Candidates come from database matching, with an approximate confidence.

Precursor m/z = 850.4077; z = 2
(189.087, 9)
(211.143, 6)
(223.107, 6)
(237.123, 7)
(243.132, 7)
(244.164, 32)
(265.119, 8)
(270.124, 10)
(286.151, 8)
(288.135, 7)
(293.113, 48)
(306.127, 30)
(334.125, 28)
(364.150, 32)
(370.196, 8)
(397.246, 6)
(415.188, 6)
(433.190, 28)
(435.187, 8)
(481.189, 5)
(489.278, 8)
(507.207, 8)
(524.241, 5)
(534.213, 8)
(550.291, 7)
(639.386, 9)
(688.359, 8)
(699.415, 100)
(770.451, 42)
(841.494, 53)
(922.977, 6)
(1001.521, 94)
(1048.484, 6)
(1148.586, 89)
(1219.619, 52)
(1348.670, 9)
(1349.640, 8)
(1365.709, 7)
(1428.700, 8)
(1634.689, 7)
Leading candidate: STYEAFC[Carbamidomethyl]AAPLSVQR, firm
Molecular formula: C74H114N20O24S | Mass error: -1.6 ppm | Intensity explained: 69% | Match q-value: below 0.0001 | Observed mass: 1698.801 Da | Residues whose order the peaks leave open: S1-T2, P10-L11, S12-R15
Peak labels: 189.087 [b2+], 211.143 [PL internal], 237.123 [TY-CO internal], 265.119 [TY internal], 286.151 [y2-NH3+], 293.113 [YE internal], 364.150 [YEA internal], 397.246 [PLSV internal], 481.189 [b4+], 489.278 [y4+], 699.415 [y6+], 770.451 [y7+], 841.494 [y8+], 1001.521 [y9+], 1148.586 [y10+], 1219.619 [y11+], 1348.670 [y12+]

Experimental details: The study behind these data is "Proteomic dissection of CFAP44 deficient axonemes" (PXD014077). Sample source (organism): Leishmania mexicana MHOM/GT/2001/U1103. The study asks how loss of the axonemal protein CFAP44 changes the protein composition of the Leishmania mexicana flagellar axoneme. Flagellar skeletons were purified from CFAP44 knockout promastigotes and the parental Cas9 T7 line and compared by label-free quantitative proteomics. Experimental condition: strain: MHOM/GT/2001/U1103 Cas9 T7; material: flagellar skeletons (axonemes) of promastigotes; genotype: parental (Cas9 T7); extract: detergent- and salt-insoluble flagellar skeleton fraction. Peptides were generated by digestion with trypsin. Instrument: Q Exactive, HCD.